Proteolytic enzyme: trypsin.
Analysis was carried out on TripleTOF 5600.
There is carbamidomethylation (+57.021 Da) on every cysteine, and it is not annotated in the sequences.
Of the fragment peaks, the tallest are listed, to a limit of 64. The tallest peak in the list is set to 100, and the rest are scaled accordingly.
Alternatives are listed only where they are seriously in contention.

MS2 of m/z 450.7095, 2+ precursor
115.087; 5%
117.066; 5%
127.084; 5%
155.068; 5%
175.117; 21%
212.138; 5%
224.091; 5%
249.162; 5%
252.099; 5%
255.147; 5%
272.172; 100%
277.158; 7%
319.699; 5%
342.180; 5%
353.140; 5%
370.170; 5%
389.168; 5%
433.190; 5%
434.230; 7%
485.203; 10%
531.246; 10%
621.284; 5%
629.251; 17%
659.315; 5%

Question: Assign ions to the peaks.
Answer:
ion	m/z
a2	117.066
y1	175.117
y2-NH3	255.147
y2	272.172
a4	342.180
b4-NH3	353.140
b4	370.170
int(PQGSD)	485.203
y5	531.246
b7	629.251
y6	659.315

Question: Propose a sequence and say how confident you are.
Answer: SGPQGSDPR
Estimated confidence: 99%
Next best: nothing close

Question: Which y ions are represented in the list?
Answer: y1, y2, y5 and y6.

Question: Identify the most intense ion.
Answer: The peak at m/z 272.172 is assigned to y2, which represents the last 2 residues (PR), charge 1+.